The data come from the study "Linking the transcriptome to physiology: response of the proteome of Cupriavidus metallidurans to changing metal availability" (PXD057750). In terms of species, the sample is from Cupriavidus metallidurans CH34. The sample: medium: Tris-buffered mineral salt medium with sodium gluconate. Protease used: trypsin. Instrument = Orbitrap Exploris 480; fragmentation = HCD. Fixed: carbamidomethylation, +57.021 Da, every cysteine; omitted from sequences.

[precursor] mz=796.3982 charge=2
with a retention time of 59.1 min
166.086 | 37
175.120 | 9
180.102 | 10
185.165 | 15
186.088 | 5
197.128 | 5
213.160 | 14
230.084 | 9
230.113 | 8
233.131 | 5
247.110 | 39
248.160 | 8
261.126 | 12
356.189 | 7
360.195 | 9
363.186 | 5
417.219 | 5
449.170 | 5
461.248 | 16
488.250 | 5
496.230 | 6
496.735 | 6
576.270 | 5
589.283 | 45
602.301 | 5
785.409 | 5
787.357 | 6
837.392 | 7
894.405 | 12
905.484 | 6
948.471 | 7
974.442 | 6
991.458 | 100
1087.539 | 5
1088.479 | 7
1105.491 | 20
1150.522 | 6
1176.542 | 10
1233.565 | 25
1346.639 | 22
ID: VLTQSDVM[+15.9949]IPEDTK
Probability: 85%
Also possible: none close
Calculated mass: 1590.7811 Da
Precursor error: +0.5 ppm
Intensity explained: 19%
Backbone bonds with an ion: 6 of 13
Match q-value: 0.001
From protein: Fructose-1,6-bisphosphatase class 1 1 (fbp1, Q1LQ15)
Taxon: Cupriavidus metallidurans
Observed mass: 1590.782 Da
Termini: one end was not made by the enzyme
Order not fixed by the main ion series: V1-L2, T3-Q4, S5-D6, V7-I9, P10-E11, T13-K14
Interpreted peaks:
248.160  y_2
363.186  y_3
589.283  y_5
948.471  y_8
1150.522  y_10
213.160  b_2
185.165  a_2